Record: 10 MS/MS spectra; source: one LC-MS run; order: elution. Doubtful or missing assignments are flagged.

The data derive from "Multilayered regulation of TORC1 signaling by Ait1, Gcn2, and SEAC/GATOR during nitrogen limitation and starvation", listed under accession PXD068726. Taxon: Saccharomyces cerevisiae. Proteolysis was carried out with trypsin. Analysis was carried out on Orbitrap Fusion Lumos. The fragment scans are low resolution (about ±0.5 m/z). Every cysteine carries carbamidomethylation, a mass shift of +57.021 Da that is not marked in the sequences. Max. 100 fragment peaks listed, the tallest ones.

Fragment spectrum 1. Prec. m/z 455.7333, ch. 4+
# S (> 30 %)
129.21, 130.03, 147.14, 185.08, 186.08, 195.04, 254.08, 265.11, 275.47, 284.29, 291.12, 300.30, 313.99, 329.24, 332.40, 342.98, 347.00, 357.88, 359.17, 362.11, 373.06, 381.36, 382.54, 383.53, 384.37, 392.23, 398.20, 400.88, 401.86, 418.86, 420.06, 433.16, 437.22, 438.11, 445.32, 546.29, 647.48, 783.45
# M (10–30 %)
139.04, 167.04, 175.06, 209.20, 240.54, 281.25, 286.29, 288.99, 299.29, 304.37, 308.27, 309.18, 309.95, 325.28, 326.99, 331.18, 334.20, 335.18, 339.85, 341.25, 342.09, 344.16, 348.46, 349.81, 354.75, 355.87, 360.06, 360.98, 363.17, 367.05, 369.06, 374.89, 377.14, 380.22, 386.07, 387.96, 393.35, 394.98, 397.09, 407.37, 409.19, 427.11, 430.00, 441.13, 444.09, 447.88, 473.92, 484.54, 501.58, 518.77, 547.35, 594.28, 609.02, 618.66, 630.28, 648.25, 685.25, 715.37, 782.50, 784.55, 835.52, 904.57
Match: KHS(+79.97)PPSSPSSTTTLGKK (75%); or KHSPPSS(+79.97)PSSTTTLGKK (15%); or KHSPPS(+79.97)SPSSTTTLGKK (5%)
The site of the modification is ambiguous.
Species: Saccharomyces cerevisiae
Peak assignments, assuming the first: y_4 at 445.32; y_5 at 546.29; b_8-H3PO4++ at 400.88; b_3 at 433.16; y_6 at 647.48; y_1 at 147.14; b_6++ at 357.88; b_3-H3PO4 at 335.18; y_5 13C at 547.35; y_7++ at 374.89; y_8 at 835.52

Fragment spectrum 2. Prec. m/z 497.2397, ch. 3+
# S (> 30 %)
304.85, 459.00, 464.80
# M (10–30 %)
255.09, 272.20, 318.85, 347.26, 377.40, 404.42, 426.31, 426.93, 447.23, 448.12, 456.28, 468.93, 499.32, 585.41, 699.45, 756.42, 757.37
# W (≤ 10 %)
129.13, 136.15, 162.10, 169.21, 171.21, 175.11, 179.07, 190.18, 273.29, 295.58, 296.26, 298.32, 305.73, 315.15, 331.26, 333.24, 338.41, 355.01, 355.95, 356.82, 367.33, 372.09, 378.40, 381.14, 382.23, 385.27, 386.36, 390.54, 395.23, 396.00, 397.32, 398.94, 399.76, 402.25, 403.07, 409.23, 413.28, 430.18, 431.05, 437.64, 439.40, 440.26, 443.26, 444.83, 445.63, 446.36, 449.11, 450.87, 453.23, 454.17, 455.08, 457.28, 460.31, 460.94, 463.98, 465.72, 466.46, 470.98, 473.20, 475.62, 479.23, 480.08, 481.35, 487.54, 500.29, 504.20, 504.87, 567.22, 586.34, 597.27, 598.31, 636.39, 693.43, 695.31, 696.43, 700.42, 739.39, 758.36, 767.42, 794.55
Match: RSSVS(+79.97)HGNEAIPR (98%)
Elemental formula: C57H97N22O23P; Species: Saccharomyces cerevisiae
Peak assignments: parent-H3PO4+++ at 464.80; b_6-H3PO4++ at 318.85; b_8-H3PO4++ at 404.42; y_7 at 756.42; y_4 at 456.28; y_8++ at 447.23; b_9-H3PO4++ at 468.93; y_6 at 699.45; y_2 at 272.20; y_5 at 585.41; y_7 13C at 757.37; b_7-H3PO4++ at 347.26; b_5-H3PO4 at 499.32; y_2-NH3 at 255.09; y_3 at 385.27; b_5 at 597.27; y_6 13C at 700.42; y_5 13C at 586.34; b_4 at 430.18; y_4 13C at 457.28; y_1 at 175.11; b_3 at 331.26; b_6-H3PO4 at 636.39; b_5-H3PO4 13C at 500.29; a_1 at 129.13; b_5 13C at 598.31

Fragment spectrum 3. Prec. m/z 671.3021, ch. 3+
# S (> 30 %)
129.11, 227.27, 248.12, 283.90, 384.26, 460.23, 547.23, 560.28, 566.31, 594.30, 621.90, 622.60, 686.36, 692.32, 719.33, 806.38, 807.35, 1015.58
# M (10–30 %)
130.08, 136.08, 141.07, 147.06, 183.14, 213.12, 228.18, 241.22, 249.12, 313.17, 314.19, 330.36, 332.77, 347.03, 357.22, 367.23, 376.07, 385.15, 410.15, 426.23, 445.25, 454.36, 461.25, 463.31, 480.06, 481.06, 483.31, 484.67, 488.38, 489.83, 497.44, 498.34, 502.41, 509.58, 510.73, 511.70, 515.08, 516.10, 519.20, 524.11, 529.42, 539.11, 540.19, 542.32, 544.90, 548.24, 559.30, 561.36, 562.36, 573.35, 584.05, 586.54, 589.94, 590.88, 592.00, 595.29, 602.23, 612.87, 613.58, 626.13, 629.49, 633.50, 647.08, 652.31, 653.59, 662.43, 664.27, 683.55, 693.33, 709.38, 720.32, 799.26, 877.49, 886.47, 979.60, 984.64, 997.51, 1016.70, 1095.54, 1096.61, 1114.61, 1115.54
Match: RSAS(+79.97)PINTNNASGDSPDTK (85%); or RS(+79.97)ASPINTNNASGDSPDTK (10%)
The site of the modification is ambiguous.
Elemental formula: C76H127N26O36P; Species: Saccharomyces cerevisiae
Peak assignments, assuming the first: y_8 or b_7 at 806.38; a_1 or y_1-H2O at 129.11; b_4-H3PO4 at 384.26; y_5 at 547.23; b_6-H3PO4 at 594.30; y_4 at 460.23; y_2 at 248.12; b_6 at 692.32; y_7 at 719.33; y_9 at 877.49; b_6 13C at 693.33; y_1 at 147.06; y_5 13C at 548.24; y_7 13C at 720.32; b_8++ at 454.36; y_4 13C at 461.25; b_5-H3PO4++ at 241.22; b_4-H3PO4 13C at 385.15; y_6 at 662.43

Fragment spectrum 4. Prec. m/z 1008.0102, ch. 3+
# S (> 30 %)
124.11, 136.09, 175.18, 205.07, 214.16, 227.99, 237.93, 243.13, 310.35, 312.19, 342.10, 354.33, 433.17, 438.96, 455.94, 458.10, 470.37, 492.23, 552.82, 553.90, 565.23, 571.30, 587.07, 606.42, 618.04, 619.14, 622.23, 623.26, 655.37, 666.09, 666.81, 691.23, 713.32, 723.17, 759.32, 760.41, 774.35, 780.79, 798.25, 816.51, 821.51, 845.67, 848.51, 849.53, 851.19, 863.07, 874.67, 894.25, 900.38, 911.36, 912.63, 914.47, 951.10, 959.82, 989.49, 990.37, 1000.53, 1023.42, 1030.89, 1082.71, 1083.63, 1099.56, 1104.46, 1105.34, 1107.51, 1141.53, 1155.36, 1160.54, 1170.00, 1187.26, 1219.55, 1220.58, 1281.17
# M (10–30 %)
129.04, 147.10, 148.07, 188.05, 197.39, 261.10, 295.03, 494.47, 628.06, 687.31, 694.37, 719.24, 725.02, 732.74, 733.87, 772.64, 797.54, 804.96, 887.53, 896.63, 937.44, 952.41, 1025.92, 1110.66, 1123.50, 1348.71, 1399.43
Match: GM(+15.99)NQS(+79.97)ENDDDENNDEDDDDHGNFER (99%)
Elemental formula: C110H157N36O61PS; Species: Saccharomyces cerevisiae
Peak assignments: y_6 at 759.32; y_9 at 1104.46; y_5 at 622.23; y_8 at 989.49; b_2 at 205.07; y_18++ or b_19-H3PO4++ at 1083.63; y_9 13C at 1105.34; y_1 at 175.18; b_16++ at 959.82; y_10 at 1219.55; b_12++ at 723.17; y_4 at 565.23; b_19-H2O++ at 1123.50; y_12++ at 732.74; y_11 at 1348.71; y_17++ or b_18-H3PO4++ at 1025.92

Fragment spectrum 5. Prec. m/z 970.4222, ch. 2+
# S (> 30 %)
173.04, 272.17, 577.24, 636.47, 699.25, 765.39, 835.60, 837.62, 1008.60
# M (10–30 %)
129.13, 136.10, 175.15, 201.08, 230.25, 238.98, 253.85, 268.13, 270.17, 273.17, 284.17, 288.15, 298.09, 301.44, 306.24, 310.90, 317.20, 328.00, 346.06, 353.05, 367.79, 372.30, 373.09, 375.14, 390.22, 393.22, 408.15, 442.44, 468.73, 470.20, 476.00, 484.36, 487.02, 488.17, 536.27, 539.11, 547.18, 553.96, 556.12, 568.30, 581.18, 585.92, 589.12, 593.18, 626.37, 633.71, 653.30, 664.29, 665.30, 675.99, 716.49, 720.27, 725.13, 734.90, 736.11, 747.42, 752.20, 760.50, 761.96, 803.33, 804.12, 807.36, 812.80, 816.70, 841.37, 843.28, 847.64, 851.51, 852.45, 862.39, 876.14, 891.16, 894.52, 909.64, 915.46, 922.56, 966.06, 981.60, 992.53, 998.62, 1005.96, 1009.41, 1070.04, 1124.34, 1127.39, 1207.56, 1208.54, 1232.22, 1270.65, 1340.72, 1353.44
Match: SLSSQS(+79.97)FDNETSPAHPR (70%); or SLSS(+79.97)QSFDNETSPAHPR (10%); or SLS(+79.97)SQSFDNETSPAHPR (10%)
The site of the modification is ambiguous.
Species: Saccharomyces cerevisiae
Peak assignments, assuming the first: y_2 at 272.17; y_5 at 577.24; y_9 at 1008.60; y_7 at 765.39; a_2 at 173.04; y_7-H2O at 747.42; y_11 at 1270.65; b_4 at 375.14; y_1 at 175.15; y_9 13C at 1009.41; b_3 at 288.15; b_6-NH3 at 653.30; b_2 at 201.08; y_6 at 664.29; y_8 at 894.52; b_3-H2O at 270.17

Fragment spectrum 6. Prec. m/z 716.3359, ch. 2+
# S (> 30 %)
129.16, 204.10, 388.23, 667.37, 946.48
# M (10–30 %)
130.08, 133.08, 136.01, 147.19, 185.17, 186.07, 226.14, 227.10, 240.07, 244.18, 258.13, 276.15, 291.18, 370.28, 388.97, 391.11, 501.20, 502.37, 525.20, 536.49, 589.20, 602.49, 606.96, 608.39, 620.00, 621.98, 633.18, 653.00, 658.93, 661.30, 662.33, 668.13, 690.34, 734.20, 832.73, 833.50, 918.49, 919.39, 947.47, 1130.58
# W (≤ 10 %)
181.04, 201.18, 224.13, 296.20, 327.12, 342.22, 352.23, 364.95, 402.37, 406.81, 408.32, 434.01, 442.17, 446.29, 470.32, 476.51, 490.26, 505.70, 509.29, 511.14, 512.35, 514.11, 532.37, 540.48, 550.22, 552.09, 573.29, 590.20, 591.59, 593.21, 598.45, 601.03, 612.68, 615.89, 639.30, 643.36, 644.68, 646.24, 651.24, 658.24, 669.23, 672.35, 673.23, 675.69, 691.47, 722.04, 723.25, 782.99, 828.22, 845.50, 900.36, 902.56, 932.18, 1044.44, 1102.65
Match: S(+79.97)SERYEVLPSGK (65%); or SS(+79.97)ERYEVLPSGK (35%)
The site of the modification is ambiguous.
Species: Saccharomyces cerevisiae
Peak assignments, assuming the first: parent-H3PO4++ at 667.37; b_8-H3PO4 at 946.48; y_4 at 388.23; y_1-H2O at 129.16; y_2 at 204.10; b_8-H3PO4 13C at 947.47; y_1 at 147.19; b_7-H3PO4 at 833.50; y_3 at 291.18; immonium Y at 136.01; y_5 at 501.20; b_6-H3PO4 at 734.20; b_10-H3PO4 at 1130.58; b_8 at 1044.44; b_4-H3PO4 at 442.17

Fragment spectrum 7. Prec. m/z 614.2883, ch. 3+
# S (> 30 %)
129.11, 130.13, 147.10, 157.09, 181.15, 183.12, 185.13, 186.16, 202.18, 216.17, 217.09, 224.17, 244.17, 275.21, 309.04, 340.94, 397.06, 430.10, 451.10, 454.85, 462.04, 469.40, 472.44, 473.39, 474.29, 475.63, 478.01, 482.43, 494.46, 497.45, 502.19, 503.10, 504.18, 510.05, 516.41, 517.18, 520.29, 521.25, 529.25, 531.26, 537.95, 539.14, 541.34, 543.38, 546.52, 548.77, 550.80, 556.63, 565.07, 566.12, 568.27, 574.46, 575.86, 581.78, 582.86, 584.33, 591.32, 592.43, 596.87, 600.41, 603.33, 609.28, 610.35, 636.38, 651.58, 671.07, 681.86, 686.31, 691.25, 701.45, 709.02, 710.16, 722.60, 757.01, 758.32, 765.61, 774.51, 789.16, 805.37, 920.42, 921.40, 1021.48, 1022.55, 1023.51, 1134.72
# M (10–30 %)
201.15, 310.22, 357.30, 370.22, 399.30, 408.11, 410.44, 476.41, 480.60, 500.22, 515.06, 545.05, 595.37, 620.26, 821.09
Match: SNS(+79.97)GPIAITDNAETDKK (70%); or S(+79.97)NSGPIAITDNAETDKK (25%)
The site of the modification is ambiguous.
Species: Saccharomyces cerevisiae
Peak assignments, assuming the first: y_9 at 1021.48; y_1-H2O at 129.11; y_1 at 147.10; b_7-H3PO4 at 609.28; b_2 at 202.18; y_8 at 920.42; b_11++ at 575.86; y_6 at 691.25; y_7 at 805.37; y_9 13C at 1022.55; y_11++ at 603.33; parent-H3PO4+++ at 581.78; y_10++ at 568.27; y_2 at 275.21; b_4-H2O at 408.11; b_8++ at 410.44; y_5 at 620.26

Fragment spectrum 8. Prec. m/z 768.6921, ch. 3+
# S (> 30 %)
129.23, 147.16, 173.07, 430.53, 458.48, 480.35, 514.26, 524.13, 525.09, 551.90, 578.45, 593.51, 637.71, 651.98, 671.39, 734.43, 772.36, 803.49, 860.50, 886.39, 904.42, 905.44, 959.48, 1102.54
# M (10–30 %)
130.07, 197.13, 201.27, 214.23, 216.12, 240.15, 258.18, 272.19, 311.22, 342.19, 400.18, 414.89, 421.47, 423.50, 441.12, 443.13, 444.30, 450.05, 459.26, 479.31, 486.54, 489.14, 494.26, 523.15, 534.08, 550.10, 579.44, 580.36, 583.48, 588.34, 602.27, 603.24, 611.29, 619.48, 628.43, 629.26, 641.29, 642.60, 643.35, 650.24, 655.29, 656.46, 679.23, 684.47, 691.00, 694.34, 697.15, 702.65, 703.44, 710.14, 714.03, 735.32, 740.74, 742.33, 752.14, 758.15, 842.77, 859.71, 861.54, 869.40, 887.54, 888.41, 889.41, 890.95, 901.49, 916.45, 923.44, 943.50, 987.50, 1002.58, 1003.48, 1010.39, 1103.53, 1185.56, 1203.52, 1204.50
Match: GRKGDEESGADTVTS(+79.97)PITFEK (95%); or GRKGDEESGADTVT(+79.97)SPITFEK (5%)
The site of the modification is ambiguous.
Elemental formula: C93H151N26O40P; Species: Saccharomyces cerevisiae
Peak assignments, assuming the first: b_11++ at 551.90; b_8++ at 430.53; y_8-H3PO4 or y_17-H3PO4++ at 904.42; y_6 at 734.43; b_11 at 1102.54; y_7-H3PO4 at 803.49; b_7 at 772.36; b_13++ at 651.98; b_5 at 514.26; y_1 at 147.16; b_12-H2O or y_10-NH3 at 1185.56; y_9-H3PO4 at 1003.48; b_12++ or y_10++ at 602.27; y_8 at 1002.58; b_10++ at 494.26; y_6 13C at 735.32; b_9 at 916.45; y_7 at 901.49; b_2-NH3 at 197.13; b_17++ at 890.95; b_11 13C at 1103.53; b_6 at 643.35; a_9 at 888.41; b_12 at 1203.52; b_3 at 342.19; b_10 at 987.50; b_2 at 214.23

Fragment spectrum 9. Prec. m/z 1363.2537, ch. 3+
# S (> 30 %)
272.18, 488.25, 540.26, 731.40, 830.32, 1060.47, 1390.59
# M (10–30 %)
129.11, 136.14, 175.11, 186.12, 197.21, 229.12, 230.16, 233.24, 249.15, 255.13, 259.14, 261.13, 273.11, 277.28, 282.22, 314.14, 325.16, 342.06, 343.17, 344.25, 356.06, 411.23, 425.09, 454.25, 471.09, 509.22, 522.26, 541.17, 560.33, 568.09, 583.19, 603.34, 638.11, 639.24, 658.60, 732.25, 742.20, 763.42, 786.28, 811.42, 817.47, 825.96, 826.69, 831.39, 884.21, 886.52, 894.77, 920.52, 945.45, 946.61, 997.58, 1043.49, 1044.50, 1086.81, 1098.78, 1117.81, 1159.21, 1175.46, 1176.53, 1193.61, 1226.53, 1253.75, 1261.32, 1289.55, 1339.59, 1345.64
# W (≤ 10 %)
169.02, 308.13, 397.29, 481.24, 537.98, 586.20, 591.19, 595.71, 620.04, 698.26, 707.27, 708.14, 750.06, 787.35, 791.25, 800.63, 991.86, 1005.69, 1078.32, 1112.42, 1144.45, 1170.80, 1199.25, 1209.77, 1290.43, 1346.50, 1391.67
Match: IYGKPVQEEDADIDNLPS(+79.97)DEEPYTNDDDVQDSEPR (95%)
Elemental formula: C168H252N43O74P; Species: Saccharomyces cerevisiae
Peak assignments: y_2 at 272.18; y_4 at 488.25; y_6 at 731.40; y_7 at 830.32; y_9 at 1060.47; y_12 at 1390.59; y_5 at 603.34; y_11 at 1289.55; y_7 13C at 831.39; y_10 at 1175.46; b_12 at 1345.64; immonium Y at 136.14; y_8 at 945.45; a_2 at 249.15; y_6 13C at 732.25; y_2-NH3 at 255.13; y_1 at 175.11; y_9-NH3 at 1043.49; y_8 13C at 946.61; b_2-H2O at 259.14; y_10 13C at 1176.53; y_12 13C at 1391.67; b_12 13C at 1346.50; y_11 13C at 1290.43; y_19++ at 1144.45

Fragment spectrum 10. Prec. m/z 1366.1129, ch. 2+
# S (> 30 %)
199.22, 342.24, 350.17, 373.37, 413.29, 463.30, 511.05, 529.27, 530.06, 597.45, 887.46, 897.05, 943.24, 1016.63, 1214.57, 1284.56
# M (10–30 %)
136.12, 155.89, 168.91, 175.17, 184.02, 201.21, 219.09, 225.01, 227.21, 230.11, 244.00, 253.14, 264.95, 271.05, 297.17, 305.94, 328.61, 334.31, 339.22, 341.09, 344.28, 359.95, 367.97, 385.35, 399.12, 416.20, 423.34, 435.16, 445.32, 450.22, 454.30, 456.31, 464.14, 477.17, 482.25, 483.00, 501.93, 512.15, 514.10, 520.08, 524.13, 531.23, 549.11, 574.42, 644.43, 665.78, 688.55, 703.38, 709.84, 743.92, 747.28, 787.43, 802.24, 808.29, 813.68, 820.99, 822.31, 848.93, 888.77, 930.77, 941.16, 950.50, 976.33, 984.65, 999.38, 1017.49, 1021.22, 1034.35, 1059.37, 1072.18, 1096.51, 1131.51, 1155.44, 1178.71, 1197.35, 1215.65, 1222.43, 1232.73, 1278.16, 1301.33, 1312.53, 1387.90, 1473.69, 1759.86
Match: LIDAYGGDLELS(+79.97)GDTDEENDIQLR (55%); or LIDAYGGDLELSGDT(+79.97)DEENDIQLR (45%)
The site of the modification is ambiguous.
Species: Saccharomyces cerevisiae
Peak assignments, assuming the first: y_4 at 529.27; y_10-H2O at 1214.57; y_8 at 1016.63; b_4 at 413.29; a_2 at 199.22; b_3 at 342.24; y_7 at 887.46; immonium Y at 136.12; y_10-H2O 13C at 1215.65; y_9 at 1131.51; y_3 at 416.20; b_2 at 227.21; y_1 at 175.17; a_4 at 385.35; y_5 at 644.43; y_13-H3PO4 at 1473.69; y_8 13C at 1017.49; y_10 at 1232.73; b_8-H2O at 787.43